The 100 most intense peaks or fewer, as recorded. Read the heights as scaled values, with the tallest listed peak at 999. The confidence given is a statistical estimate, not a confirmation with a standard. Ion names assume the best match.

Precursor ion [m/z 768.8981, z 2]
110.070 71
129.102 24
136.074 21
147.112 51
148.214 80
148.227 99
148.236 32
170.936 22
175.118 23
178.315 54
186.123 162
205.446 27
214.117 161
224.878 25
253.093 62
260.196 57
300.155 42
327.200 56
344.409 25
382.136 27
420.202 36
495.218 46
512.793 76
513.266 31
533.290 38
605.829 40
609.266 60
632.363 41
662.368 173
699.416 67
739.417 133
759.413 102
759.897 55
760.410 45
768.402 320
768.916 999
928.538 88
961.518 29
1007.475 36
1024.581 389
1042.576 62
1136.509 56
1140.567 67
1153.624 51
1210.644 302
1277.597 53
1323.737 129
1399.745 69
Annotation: 147.112 y1, 260.196 y2, 928.538 y8, 1042.576 y9, 1399.745 y12, 253.093 b2, 382.136 b3, 495.218 b4, 609.266 b5, 1277.597 b11, 129.102 y1-H2O, 512.793 y9-H2O^2, 759.897 prec-H2O^2, 110.070 Imm-H
Shortlist:
1) HDEINPTLEIDLK | 0.99
Modifications: none | Calculated monoisotopic mass: 1535.7831 Da | Precursor mass error: -1.0 ppm | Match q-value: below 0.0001 | Precursor neutral mass: 1535.782 Da

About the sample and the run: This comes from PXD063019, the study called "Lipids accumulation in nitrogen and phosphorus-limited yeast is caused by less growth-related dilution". The study covers Yarrowia lipolytica and Rhodotorula toruloides. Sample conditions: strain: IFO0880; material: cells; method: label-free data-dependent acquisition, Orbitrap Fusion Lumos. Protease: trypsin. Fragmented using HCD.